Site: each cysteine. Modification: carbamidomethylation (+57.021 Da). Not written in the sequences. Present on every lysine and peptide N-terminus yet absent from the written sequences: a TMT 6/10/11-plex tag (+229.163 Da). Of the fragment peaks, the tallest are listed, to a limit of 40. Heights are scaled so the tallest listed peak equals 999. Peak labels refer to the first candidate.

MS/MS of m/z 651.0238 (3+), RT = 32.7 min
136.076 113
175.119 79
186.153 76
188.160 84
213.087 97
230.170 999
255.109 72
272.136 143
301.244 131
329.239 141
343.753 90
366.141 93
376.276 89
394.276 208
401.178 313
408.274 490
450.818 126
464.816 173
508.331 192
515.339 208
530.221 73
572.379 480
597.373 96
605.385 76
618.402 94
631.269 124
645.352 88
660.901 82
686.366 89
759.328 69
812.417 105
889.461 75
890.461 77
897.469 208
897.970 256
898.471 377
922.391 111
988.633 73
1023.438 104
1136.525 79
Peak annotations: 175.119: y1 +R, 272.136: y2 +D[-18.0106], 401.178: y3 +E, 530.221: y4 +E, 631.269: y5 +T, 759.328: y6 +Q, 922.391: y7 +Y, 1023.438: y8 +T, 1136.525: y9 +L, 329.239: b1 +V, 343.753: b2^2 +K, 408.274: b3^2 +E, 464.816: b4^2 +L, 515.339: b5^2 +T, 660.901: b7^2 +YQ, 255.109: y2-NH3, 301.244: a1, 645.352: precursor-NH3^3, 136.076: imm Y, 230.170: cleaved tag
Interpretation: VKELTYQTEED[-18.0106]R (90%)
Mods: dehydration on D11; Intensity explained: 55%; Measured neutral mass: 1950.050 Da

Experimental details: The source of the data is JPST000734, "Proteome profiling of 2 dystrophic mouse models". Biological source: Mus musculus. Sample details: strain: C57BL/6 background; material: tibialis anterior muscle; health: mixed: healthy and Duchenne muscular dystrophy models; multiplexed genotypes: wild type, mdx, mdx52 (3 mice each); fraction: IEF fraction 47. Digested with trypsin. Run on Q Exactive, fragmented with HCD.